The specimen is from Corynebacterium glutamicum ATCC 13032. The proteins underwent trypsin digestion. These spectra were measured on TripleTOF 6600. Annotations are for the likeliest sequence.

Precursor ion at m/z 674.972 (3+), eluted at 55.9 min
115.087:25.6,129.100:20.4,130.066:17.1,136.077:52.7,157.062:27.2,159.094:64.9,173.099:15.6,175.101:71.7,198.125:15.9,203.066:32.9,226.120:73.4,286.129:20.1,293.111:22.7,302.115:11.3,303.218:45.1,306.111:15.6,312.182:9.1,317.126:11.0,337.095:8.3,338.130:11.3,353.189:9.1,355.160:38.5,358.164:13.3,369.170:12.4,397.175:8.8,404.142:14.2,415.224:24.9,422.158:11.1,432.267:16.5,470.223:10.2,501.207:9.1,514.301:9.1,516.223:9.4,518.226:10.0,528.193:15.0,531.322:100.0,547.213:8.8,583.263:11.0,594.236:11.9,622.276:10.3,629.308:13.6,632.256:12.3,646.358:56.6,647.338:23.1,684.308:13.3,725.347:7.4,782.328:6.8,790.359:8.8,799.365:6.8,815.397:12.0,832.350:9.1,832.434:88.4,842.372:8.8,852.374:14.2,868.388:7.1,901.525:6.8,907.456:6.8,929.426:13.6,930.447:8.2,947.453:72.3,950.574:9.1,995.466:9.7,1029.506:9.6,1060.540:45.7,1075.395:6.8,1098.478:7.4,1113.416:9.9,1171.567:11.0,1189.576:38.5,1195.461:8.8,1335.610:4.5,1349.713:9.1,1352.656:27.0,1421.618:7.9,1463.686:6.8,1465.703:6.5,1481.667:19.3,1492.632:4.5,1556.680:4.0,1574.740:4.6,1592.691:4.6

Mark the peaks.
303.218 -> y2 +KR, 531.322 -> y4 +VE, 646.358 -> y5 +D, 832.434 -> y6 +W, 947.453 -> y7 +D, 1060.540 -> y8 +L, 1189.576 -> y9 +E, 1352.656 -> y10 +Y, 1481.667 -> y11 +E, 203.066 -> b2 +SD, 415.224 -> y3-NH3, 514.301 -> y4-NH3, 815.397 -> y6-NH3, 930.447 -> y7-NH3, 1171.567 -> y9-H2O, 1335.610 -> y10-NH3, 1463.686 -> y11-H2O, 1592.691 -> y12-NH3, 293.111 -> int EY, 302.115 -> int DW, 355.160 -> int PQE, 404.142 -> int EYE-H2O, 422.158 -> int EYE, 518.226 -> int PQEY, 136.077 -> immonium Y, 159.094 -> immonium W

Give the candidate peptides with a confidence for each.
1) SDNPQEYELDWDVEKR (prob. 0.99)

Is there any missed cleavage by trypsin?
The count is 1, after K15.

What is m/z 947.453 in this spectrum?
At m/z 947.453 the ion is y7, which denotes the last 7 residues (DWDVEKR), charge 1+.